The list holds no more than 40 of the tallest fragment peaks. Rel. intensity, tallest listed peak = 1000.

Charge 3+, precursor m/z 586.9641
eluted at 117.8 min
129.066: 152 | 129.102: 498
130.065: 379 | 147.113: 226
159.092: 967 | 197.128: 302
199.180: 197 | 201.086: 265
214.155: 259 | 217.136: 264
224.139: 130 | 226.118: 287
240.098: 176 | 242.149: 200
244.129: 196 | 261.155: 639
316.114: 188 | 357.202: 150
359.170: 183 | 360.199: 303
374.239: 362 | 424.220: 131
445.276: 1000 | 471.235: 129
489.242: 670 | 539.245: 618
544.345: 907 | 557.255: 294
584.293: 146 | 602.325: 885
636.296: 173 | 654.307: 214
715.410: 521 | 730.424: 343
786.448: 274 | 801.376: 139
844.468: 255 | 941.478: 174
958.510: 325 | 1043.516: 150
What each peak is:
m/z 147.11: y1 +K
m/z 261.16: y2 +N
m/z 374.24: y3 +L
m/z 445.28: y4 +A
m/z 544.35: y5 +V
m/z 730.42: y6 +W
m/z 844.47: y7 +N
m/z 958.51: y8 +N
m/z 242.15: b2 +QL
m/z 557.26: b5 +AED
m/z 654.31: b6 +P
m/z 801.38: b7 +F
m/z 129.10: y1-H2O
m/z 244.13: y2-NH3
m/z 357.20: y6-NH3^2
m/z 941.48: y8-NH3
m/z 224.14: b2-H2O
m/z 424.22: b4-H2O
m/z 539.25: b5-H2O
m/z 636.30: b6-H2O
m/z 214.16: a2
m/z 201.09: internal AE
m/z 316.11: internal AED
m/z 359.17: internal PFN
m/z 471.24: internal NWVA
m/z 159.09: Imm-W
Matches: {"QLAEDPFNNWVALNK": 0.99}
PTMs: none
Calculated monoisotopic mass: 1757.8737 Da
Error: -1.8 ppm
Cleavages seen: 11 of 14
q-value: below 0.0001
Protein: Small ribosomal subunit protein bS1 (rpsA, P0AG69)
Organism: Escherichia coli
Residues whose order the peaks leave open: Q1-L2, A3-D5
Looks chimeric with: MLQQTIEQALLEQGR (3+), giving y3 360.20, y4 489.24, y5 602.33, y6 715.41, y7 786.45, b9 1043.52

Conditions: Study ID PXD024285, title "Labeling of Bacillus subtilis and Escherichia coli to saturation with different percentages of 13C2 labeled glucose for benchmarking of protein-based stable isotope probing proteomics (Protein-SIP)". The study's record names Escherichia coli and Bacillus subtilis subsp. subtilis 6051-HGW. Sample conditions: strain: K12; material: cells; medium: M9 minimal medium with glucose; treatment: glucose-2-13C labeling; dose: 0% 13C2 glucose (natural abundance). The proteins had been digested by trypsin. Instrument: Q Exactive Plus; fragmentation: HCD.